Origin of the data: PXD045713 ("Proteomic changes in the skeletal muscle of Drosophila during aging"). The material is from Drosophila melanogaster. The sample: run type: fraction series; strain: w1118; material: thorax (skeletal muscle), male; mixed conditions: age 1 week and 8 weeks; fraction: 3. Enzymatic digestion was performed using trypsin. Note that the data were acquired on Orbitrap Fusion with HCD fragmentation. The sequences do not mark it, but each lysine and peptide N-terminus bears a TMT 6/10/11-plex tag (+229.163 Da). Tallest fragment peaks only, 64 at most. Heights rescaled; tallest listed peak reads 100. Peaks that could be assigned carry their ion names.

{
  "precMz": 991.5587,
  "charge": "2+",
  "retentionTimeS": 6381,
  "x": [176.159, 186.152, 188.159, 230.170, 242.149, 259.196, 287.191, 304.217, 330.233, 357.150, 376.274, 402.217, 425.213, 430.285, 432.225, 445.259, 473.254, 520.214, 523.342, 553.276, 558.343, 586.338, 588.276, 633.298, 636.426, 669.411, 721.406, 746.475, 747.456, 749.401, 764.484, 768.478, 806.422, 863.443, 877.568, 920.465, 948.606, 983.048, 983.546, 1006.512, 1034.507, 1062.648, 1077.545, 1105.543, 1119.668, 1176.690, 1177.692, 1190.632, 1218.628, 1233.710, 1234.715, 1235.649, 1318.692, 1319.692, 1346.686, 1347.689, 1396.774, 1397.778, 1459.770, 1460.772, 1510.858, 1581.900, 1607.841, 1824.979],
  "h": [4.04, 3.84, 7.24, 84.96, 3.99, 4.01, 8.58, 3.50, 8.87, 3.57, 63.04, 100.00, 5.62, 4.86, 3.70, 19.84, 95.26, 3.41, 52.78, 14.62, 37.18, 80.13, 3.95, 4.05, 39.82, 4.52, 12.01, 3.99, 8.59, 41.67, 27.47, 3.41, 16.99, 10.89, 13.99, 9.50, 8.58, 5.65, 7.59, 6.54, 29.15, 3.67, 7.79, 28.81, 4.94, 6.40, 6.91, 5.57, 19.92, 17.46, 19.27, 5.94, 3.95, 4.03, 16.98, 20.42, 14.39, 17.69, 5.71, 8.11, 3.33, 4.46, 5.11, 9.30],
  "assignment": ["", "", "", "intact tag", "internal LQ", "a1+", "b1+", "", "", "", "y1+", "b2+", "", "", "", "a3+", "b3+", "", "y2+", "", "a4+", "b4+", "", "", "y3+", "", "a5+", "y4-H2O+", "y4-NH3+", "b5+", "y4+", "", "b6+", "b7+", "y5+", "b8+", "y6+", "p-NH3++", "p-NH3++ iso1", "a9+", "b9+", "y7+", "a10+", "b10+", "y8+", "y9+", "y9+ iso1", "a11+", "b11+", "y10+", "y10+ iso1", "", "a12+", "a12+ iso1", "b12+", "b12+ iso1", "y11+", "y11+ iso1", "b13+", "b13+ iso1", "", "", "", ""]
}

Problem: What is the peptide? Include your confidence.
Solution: GDAIYGGGNALQLFK
Match confidence: 0.99